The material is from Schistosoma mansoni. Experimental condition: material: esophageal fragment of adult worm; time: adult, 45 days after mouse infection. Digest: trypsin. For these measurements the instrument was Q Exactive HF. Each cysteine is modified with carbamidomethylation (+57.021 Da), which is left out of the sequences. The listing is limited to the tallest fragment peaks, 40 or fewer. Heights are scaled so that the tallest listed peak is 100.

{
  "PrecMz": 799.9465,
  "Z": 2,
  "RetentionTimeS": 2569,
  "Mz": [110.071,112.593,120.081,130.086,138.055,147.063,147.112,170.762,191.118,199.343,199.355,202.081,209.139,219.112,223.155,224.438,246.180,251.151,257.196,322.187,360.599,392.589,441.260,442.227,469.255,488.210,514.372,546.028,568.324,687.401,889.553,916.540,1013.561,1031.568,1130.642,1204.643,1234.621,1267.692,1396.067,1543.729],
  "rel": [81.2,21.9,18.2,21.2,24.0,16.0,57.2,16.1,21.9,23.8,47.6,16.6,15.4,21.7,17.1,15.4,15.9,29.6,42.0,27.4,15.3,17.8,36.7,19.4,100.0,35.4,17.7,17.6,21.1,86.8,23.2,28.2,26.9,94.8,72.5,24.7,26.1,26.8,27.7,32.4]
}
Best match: AFLHVDTKPGSSLVK
Posterior probability: 99%
Molecular formula: C73H119N19O21 | Monoisotopic mass: 1597.8828 Da | Matched intensity: 61% | Bonds covered: 8 of 14 | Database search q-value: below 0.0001 | Protein: Putative universal stress protein (G4VIW9) | Residues: 97-111 | Measured neutral mass: 1597.878 Da
Assigned peaks: y1 +K (147.112) | y2 +V (246.180) | y7 (687.401) | y9 +TK (916.540) | y10 +D (1031.568) | y11 +V (1130.642) | y12 +H (1267.692) | b2 +AF (219.112) | b4 +LH (469.255) | b5 +V (568.324) | y1-NH3 (130.086) | y10-H2O (1013.561) | a2 (191.118) | a4 (441.260) | int. LH-CO (223.155) | int. LH (251.151) | int. DTKP (442.227) | imm(H) (110.071) | imm(F) (120.081)